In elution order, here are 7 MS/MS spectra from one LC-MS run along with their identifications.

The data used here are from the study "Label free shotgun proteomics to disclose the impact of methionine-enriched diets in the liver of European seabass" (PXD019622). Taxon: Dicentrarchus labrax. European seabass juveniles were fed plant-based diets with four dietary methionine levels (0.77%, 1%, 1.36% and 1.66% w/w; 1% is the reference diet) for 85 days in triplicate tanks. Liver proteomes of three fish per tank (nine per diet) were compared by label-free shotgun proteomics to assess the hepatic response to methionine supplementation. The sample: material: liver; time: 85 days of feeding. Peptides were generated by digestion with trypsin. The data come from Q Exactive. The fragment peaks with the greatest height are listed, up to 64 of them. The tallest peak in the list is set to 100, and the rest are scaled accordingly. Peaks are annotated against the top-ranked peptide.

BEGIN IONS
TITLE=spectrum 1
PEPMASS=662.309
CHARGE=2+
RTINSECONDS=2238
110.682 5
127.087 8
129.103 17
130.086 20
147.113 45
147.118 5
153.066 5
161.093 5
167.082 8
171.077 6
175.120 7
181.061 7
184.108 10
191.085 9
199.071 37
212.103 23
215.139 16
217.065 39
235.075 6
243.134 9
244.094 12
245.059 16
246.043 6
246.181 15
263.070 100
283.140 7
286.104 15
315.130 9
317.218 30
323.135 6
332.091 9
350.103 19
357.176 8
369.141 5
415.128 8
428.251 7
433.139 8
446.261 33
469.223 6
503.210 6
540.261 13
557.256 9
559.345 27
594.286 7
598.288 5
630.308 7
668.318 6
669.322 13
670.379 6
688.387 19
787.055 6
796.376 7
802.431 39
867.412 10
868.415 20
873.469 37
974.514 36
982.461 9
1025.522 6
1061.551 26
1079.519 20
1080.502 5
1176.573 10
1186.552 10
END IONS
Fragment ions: y1-H2O 129.103 | y1-NH3 130.086 | y1 147.113 | b2-CH4SO 199.071 | a2 235.075 | NE internal 244.094 | b2-H2O 245.059 | y2 246.181 | b2 263.070 | b3-CH4SO 286.104 | ANE internal 315.130 | y3 317.218 | b3-H2O 332.091 | b3 350.103 | NEI internal 357.176 | y4-H2O 428.251 | b4-H2O 433.139 | y4 446.261 | y5 559.345 | prec-CH4SO 2+ 630.308 | y6-H2O 670.379 | y6 688.387 | y7 802.431 | y8 873.469 | y9 974.514 | y10 1061.551 | y11 1176.573
Leading candidate: M[+15.9949]DSTANEIEAVK - 99%
Another precursor seems to contribute: LEPNAQAQMYR, 2+, precursor 660.82. Ions: y1 175.120 | b2 243.134 | y3 469.223 | y5 668.318 | y6 796.376 | y7 867.412

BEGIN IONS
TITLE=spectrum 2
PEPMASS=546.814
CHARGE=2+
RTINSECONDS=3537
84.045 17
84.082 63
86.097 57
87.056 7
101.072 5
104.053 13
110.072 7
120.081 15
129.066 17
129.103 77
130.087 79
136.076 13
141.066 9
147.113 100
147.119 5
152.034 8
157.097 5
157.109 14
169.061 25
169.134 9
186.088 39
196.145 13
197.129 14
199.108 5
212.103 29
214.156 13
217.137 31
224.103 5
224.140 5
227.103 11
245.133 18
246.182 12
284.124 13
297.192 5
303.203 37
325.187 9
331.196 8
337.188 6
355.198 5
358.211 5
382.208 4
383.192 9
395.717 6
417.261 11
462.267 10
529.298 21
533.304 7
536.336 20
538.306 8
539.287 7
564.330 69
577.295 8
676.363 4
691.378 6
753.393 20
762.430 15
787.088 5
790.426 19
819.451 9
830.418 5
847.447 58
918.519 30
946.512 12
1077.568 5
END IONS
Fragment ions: Imm-E-H2O 84.045 | Imm-K-NH3 84.082 | Imm-L/I 86.097 | Imm-F 120.081 | y1-H2O 129.103 | y1-NH3 130.087 | y1 147.113 | GV internal 157.097 | PE-CO internal 199.108 | PE internal 227.103 | y2 246.182 | PEG internal 284.124 | y3 303.203 | b5 2+ 331.196 | LFP internal 358.211 | PEGV internal 383.192 | b6 2+ 395.717 | b3 417.261 | y5 529.298 | a4 536.336 | prec-NH3 2+ 538.306 | b4 564.330 | y6 676.363 | a6 762.430 | b6 790.426 | a7 819.451 | b7-NH3 830.418 | b7 847.447 | a8 918.519 | b8 946.512
Leading candidate: RFLFPEGVK - 99%

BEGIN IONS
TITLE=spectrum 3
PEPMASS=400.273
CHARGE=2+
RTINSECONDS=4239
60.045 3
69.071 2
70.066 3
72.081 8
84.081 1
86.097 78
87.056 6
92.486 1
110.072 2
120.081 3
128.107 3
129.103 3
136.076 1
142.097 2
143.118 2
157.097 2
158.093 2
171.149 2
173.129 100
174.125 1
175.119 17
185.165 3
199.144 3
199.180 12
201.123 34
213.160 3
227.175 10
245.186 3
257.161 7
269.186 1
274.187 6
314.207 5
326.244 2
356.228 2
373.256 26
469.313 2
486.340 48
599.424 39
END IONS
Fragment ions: a1 60.045 | Imm-V 72.081 | Imm-L/I 86.097 | y1-NH3 158.093 | VV-CO internal 171.149 | a2 173.129 | y1 175.119 | LV-CO internal 185.165 | VV internal 199.144 | LI-CO internal 199.180 | b2 201.123 | LV internal 213.160 | LI internal 227.175 | y2-NH3 257.161 | y2 274.187 | b3 314.207 | ILV internal 326.244 | y3-NH3 356.228 | y3 373.256 | y4-NH3 469.313 | y4 486.340 | y5 599.424
Leading candidate: SLILVVR - 99%

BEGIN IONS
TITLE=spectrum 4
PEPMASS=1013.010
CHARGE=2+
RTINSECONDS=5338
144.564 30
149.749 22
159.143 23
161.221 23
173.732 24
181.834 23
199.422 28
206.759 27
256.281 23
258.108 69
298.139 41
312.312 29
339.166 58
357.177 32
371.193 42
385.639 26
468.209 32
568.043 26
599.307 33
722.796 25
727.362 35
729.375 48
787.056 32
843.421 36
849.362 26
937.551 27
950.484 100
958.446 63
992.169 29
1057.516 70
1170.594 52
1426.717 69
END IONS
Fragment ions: QE internal 258.108 | PAE internal 298.139 | b3-H2O 339.166 | b3 357.177 | QEL internal 371.193 | b4-H2O 468.209 | b5 599.307 | b7 727.362 | y7 729.375 | y8 843.421 | y9 958.446 | y10 1057.516 | y11 1170.594 | y14 1426.717
Leading candidate: EVQELGAQIVDNPAEVADK - 90%

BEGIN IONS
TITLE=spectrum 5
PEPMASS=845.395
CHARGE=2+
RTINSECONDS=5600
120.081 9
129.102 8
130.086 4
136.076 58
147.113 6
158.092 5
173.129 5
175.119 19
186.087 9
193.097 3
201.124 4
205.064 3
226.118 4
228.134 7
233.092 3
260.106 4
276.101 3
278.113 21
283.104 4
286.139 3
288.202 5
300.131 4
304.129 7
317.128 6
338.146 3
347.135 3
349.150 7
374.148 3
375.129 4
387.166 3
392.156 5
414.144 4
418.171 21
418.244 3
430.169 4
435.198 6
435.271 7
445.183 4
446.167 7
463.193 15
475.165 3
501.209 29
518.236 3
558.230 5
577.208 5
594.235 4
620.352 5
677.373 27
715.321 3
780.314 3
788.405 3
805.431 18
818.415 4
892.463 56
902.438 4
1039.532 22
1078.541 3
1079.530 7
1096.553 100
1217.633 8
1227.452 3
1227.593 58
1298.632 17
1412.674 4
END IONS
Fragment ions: Imm-F 120.081 | Imm-Y 136.076 | y1-NH3 158.092 | y1 175.119 | NA internal 186.087 | b3-H2O 260.106 | b3 278.113 | y2 288.202 | NAM internal 317.128 | YNA internal 349.150 | b4-H2O 374.148 | b4-NH3 375.129 | b4 392.156 | y3-NH3 418.244 | a5 435.198 | y3 435.271 | b5-H2O 445.183 | b5-NH3 446.167 | b5 463.193 | b6-NH3 577.208 | b6 594.235 | y5 620.352 | y6 677.373 | b8-H2O 780.314 | y7-NH3 788.405 | y7 805.431 | y8 892.463 | y9 1039.532 | y10-H2O 1078.541 | y10-NH3 1079.530 | y10 1096.553 | y11 1227.593 | y12 1298.632 | y13 1412.674
Leading candidate: GGYNAMGFSQGGQFLR - 99%

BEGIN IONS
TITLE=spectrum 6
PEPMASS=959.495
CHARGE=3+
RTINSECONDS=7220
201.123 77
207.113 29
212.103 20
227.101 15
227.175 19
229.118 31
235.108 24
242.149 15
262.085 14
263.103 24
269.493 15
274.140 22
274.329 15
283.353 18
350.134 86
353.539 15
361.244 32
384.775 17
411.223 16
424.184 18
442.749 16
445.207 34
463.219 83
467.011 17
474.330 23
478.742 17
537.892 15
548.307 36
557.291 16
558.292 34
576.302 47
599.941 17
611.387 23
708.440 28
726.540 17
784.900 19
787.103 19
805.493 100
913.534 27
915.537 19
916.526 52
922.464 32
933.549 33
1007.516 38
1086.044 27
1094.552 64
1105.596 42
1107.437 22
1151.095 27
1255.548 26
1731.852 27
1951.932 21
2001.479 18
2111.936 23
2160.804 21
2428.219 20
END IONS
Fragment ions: b2 201.123 | SF-CO internal 207.113 | LL internal 227.175 | DL internal 229.118 | SF internal 235.108 | FD internal 263.103 | SSV internal 274.140 | SFD internal 350.134 | y3 361.244 | b4-H2O 445.207 | b4 463.219 | y4 474.330 | a5 548.307 | b5-H2O 558.292 | b5 576.302 | y5 611.387 | y6 708.440 | y14-H2O 2+ 784.900 | y7 805.493 | y8-H2O 915.537 | y8-NH3 916.526 | y17 2+ 922.464 | y8 933.549 | y19 2+ 1007.516 | y21-NH3 2+ 1086.044 | y21 2+ 1094.552 | y10 1105.596 | y22 2+ 1151.095
Leading candidate: ISFDLLSSVALSGTNHEGDQPPHLTLK - 99%

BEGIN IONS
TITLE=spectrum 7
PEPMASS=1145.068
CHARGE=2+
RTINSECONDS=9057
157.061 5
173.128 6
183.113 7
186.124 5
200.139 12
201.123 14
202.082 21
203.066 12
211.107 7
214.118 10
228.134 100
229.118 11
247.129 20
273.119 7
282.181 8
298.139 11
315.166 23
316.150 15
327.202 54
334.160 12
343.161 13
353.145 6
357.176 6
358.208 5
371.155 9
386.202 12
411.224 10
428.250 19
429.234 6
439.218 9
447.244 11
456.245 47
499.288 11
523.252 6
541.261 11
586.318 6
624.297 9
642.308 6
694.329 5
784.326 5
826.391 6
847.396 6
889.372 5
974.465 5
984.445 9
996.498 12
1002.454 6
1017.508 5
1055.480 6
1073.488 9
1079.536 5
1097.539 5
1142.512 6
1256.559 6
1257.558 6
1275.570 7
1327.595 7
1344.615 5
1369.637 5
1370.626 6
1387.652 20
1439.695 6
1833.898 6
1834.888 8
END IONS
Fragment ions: SL-CO internal 173.128 | SL-H2O internal 183.113 | NV-CO internal 186.124 | a2 200.139 | SL internal 201.123 | SN internal 202.082 | SD internal 203.066 | b2-NH3 211.107 | NV internal 214.118 | b2 228.134 | y2-H2O 229.118 | y2 247.129 | ASN internal 273.119 | SNI internal 315.166 | y3-H2O 316.150 | b3 327.202 | y3 334.160 | NVE internal 343.161 | PDGT internal 371.155 | LASN internal 386.202 | a4 428.250 | y4-H2O 429.234 | b4-NH3 439.218 | y4 447.244 | b4 456.245 | PDGTGL internal 541.261 | b8 826.391 | b10 996.498 | b11-H2O 1079.536 | b11 1097.539 | b13 1344.615 | y18 1833.898 | y18 M+1 1834.888
Leading candidate: INVEPDGTGLTC[+57.0215]SLASNILSDL - 99%